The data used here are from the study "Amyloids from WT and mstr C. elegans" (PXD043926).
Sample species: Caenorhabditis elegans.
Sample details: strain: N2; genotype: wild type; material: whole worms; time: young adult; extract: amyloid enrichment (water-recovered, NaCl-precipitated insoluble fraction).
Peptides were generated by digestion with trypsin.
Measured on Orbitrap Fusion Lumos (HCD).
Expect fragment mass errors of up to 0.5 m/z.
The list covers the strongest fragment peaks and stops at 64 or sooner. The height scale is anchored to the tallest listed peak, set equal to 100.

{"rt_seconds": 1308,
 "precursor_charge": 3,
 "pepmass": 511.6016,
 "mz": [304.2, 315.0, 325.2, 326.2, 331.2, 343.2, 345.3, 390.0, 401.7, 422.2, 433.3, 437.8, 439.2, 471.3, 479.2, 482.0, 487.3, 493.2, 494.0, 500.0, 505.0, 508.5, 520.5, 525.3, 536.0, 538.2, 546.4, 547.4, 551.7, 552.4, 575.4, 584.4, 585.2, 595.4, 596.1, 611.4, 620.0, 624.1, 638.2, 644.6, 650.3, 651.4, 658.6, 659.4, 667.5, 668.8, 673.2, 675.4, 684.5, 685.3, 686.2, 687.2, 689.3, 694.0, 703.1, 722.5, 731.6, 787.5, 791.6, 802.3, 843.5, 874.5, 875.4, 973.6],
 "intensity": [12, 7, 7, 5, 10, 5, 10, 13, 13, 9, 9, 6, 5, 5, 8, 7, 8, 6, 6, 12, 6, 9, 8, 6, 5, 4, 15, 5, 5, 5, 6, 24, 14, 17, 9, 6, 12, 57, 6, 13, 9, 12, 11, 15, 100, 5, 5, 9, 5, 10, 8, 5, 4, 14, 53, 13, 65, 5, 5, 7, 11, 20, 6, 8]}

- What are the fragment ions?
  y2 +ER	304.2
y3 +E	433.3
y4 +L	546.4
y6 +KI	787.5
y8 +VS	973.6
y8(2+)	487.3
y10(2+) +SE	595.4
y11(2+) +G	624.1
y12(2+) +S	667.5
y13(2+) +A	703.1
y14(2+) +G	731.6
y12-18(2+)	658.6
y13-18(2+)	694.0
y14-18(2+)	722.5
y5 or b8	659.4
b10 or y7	874.5
y4 iso1	547.4

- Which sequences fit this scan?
  AGASGSEVSKILEER
Conf.: near certain, 99%

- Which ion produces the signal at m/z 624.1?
  m/z 624.1 is labelled y11(2+), which refers to the last 11 residues (GSEVSKILEER), charge 2+.

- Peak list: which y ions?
  y2, y3, y4, y6, y8, y10, y11, y12, y13 and y14.

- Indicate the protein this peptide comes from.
  ATP synthase subunit alpha, mitochondrial (atp-1, Q9XXK1), residues 29 to 43.